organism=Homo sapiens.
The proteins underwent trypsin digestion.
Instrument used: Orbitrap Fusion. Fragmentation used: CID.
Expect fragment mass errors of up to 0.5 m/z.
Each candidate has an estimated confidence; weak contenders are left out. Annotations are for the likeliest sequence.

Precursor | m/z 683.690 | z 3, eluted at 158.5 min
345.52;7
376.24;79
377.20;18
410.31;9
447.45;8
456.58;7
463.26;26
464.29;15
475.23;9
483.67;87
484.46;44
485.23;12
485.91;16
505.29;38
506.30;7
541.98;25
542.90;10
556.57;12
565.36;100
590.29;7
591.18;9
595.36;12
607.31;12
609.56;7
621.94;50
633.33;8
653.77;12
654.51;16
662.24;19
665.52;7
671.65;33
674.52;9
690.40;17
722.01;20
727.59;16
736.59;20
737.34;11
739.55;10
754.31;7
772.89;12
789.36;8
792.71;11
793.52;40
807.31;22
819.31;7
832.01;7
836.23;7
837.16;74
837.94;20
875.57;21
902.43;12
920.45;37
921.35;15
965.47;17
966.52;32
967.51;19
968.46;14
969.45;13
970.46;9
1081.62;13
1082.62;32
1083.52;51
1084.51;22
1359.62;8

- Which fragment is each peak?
  m/z 376.24: y1
m/z 505.29: y2
m/z 633.33: y3
m/z 690.40: y4
m/z 819.31: y5
m/z 410.31: y5^2
m/z 966.52: y6
m/z 483.67: y6^2
m/z 565.36: y7^2
m/z 621.94: y8^2
m/z 722.01: y10^2
m/z 832.01: y12^2
m/z 875.57: y13^2
m/z 607.31: b5
m/z 807.31: b7
m/z 920.45: b8
m/z 1083.52: b9
m/z 1359.62: b11
m/z 772.89: b13^2
m/z 837.16: b14^2
m/z 789.36: b7-H2O
m/z 902.43: b8-H2O
m/z 377.20: y1 13C
m/z 506.30: y2 13C
m/z 921.35: b8 13C
m/z 967.51: y6 13C
m/z 1084.51: b9 13C

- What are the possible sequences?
  LWSGYSLLYFEGQEK[TMT6plex], very high

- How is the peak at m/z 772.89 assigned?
  At m/z 772.89 the ion is b13^2, which denotes the first 13 residues (LWSGYSLLYFEGQ), charge 2+.

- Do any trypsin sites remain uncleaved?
  Missed cleavages: none.